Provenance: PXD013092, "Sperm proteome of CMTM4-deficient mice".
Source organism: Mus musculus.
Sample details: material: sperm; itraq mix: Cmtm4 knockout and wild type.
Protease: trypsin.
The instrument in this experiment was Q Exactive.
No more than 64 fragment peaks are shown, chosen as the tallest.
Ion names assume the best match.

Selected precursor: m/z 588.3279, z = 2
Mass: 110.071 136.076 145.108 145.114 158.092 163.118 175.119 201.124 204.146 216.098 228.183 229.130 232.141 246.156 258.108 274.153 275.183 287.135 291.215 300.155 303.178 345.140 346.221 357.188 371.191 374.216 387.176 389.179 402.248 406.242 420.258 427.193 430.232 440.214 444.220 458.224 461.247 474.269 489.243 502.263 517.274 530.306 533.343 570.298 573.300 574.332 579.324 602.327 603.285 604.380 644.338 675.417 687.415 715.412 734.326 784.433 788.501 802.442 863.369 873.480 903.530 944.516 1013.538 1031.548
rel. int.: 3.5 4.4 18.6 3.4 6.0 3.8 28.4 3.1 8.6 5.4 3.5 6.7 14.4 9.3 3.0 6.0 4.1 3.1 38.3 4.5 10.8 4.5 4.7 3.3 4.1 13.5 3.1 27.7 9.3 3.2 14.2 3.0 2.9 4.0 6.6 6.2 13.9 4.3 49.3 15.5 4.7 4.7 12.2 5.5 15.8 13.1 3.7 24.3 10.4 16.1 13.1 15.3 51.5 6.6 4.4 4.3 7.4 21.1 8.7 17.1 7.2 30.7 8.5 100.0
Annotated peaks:
y6: 687.415
b4: 489.243
y9: 944.516
y1: 175.119
b5: 602.327
b7: 802.442
tag ion: 145.108
y8: 873.480
b1: 232.141
y4: 461.247
b3: 374.216
y5: 574.332
b2: 303.178
y2: 246.156
a1: 204.146
y2-NH3: 229.130
b6: 715.412
y4-NH3: 444.220
y1-NH3: 158.092
int. SQ: 216.098
a3: 346.221
int. ADL: 300.155
b7-H2O: 784.433
a2: 275.183
int. AADL: 371.191
precursor-H2O^2+: 579.324
y3-NH3: 357.188
int. IS: 201.124
int. SQA: 287.135
int. AAD: 258.108
Candidate: (+144.10)-SAADLISQAR (confident, 99%)
Modified residues: an iTRAQ 4-plex tag on the N-terminus; Molecular formula: C46[13C]3H86N15[15N]O17; Calculated monoisotopic mass: 1174.6428 Da; Precursor error: -1.3 ppm; Intensity explained: 50%; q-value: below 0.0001; From protein: Dihydropyrimidinase-related protein 3 (Dpysl3, Q62188); Protein's organism: Mus musculus; Precursor neutral mass: 1174.641 Da